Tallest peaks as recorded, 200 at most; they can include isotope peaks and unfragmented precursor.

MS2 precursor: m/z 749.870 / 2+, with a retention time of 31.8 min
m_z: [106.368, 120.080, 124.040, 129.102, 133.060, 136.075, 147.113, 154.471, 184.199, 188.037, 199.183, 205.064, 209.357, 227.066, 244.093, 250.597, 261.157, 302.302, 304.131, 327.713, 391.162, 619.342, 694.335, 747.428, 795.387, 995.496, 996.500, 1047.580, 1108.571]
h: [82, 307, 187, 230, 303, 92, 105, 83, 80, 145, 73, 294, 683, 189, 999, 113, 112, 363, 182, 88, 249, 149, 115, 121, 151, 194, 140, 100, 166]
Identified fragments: 147.113 (y1); 261.157 (y2); 694.335 (y7); 795.387 (y8); 995.496 (y10); 1108.571 (y11); 244.093 (b2); 391.162 (b3); 129.102 (y1-H2O); 227.066 (b2-NH3); 120.080 (imm. F); 996.500 (y10 13C)
ID: DQFLSITSSSATNK 0.90
PTMs: none
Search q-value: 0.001
Source protein: Ricin B lectin domain-containing protein (G6F51_003906, A0A9P7CDP2)
Position in protein: 5389-5402
Observed mass: 1497.725 Da

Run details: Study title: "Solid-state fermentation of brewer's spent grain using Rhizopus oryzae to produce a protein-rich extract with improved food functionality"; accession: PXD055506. The study covers Hordeum vulgare and Rhizopus arrhizus. Brewer's spent grain, a brewing side stream, was fermented in solid state with the edible fungus Rhizopus oryzae to make a protein-rich extract for food use. Proteomics characterised the protein composition of raw and fermented spent grain and of protein extracts made from fermented and non-fermented grain, including different fermentation times. Experimental condition: treatment: solid-state fermentation with Rhizopus oryzae; material: brewer's spent grain. Enzymatic digestion was performed using trypsin. MS instrument: Q Exactive HF | fragmentation: HCD.